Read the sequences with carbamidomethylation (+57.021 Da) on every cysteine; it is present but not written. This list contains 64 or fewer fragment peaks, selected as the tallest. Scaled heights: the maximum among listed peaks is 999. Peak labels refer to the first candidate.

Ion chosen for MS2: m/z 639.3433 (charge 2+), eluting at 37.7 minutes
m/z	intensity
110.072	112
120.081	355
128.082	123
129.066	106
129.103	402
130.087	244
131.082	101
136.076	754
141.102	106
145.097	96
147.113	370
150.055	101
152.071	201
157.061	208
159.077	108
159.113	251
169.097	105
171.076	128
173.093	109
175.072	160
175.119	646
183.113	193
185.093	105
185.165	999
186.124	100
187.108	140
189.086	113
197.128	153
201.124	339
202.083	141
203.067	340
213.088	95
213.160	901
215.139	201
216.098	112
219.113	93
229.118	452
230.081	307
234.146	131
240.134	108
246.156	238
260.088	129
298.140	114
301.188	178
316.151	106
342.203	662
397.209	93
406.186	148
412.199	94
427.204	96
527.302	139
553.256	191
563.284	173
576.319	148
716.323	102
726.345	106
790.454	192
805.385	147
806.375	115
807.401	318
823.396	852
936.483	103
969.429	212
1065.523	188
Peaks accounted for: 147.11 [y1 +K] | 563.28 [y5] | 823.40 [y7 +P(ox)F] | 412.20 [y7^2] | 936.48 [y8 +I] | 1065.52 [y9 +E] | 213.16 [b2 +IV] | 342.20 [b3 +E] | 129.10 [y1-18] | 130.09 [y1-17] | 805.39 [y7-18] | 806.38 [y7-17] | 185.17 [a2] | 120.08 [Imm-F]
Interpretation: IVEIP(ox)FNSTNK
Assignment confidence: 55%
Observed mass: 1276.672 Da

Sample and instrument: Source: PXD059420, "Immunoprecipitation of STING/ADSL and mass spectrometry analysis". The sample is from Homo sapiens. The study looks for proteins that interact with STING under hypoxia in a breast cancer cell line, using anti-Flag immunoprecipitation of Flag-STING followed by gel separation and LC-MS/MS. It also maps phosphorylation of purified ADSL by IKKβ in an in vitro kinase assay. Recorded for this sample: strain: BT-549; material: cells; genotype: Flag-STING expression; treatment: anti-Flag immunoprecipitation. Proteins were cut into peptides with trypsin. The fragmentation method was HCD, and the measurements were made on LTQ Orbitrap Elite.